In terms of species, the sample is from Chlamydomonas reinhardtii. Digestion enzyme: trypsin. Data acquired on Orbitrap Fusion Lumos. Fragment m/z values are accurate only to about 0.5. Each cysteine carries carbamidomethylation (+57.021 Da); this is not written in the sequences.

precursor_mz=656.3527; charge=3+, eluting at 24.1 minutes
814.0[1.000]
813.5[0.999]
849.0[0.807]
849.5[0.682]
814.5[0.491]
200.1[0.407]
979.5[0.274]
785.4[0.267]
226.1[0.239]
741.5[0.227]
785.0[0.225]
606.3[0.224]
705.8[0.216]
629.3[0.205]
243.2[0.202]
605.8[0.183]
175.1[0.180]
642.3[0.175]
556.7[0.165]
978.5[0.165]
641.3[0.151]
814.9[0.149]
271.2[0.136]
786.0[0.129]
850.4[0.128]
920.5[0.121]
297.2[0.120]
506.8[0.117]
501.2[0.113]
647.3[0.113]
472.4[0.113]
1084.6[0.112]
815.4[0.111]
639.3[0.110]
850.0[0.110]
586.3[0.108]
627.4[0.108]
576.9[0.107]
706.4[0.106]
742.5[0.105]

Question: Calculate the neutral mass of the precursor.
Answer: 1966.036 Da, found by subtracting 1.00728 from the m/z and multiplying the difference by 3.

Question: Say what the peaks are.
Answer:
m/z 175.1: y(1)
m/z 200.1: b(3)
m/z 243.2: a(4)
m/z 271.2: b(4)
m/z 506.8: y(10)^2+
m/z 556.7: y(11)^2+
m/z 605.8: y(12)^2+
m/z 627.4: y(5)
m/z 641.3: y(13)^2+
m/z 705.8: y(14)^2+
m/z 741.5: y(15)^2+
m/z 785.0: y(16)^2+
m/z 813.5: y(7)
m/z 849.0: y(18)^2+
m/z 920.5: y(20)^2+

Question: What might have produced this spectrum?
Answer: AGAAAGSAEAVVAGAGERPAKR, very strong, 99%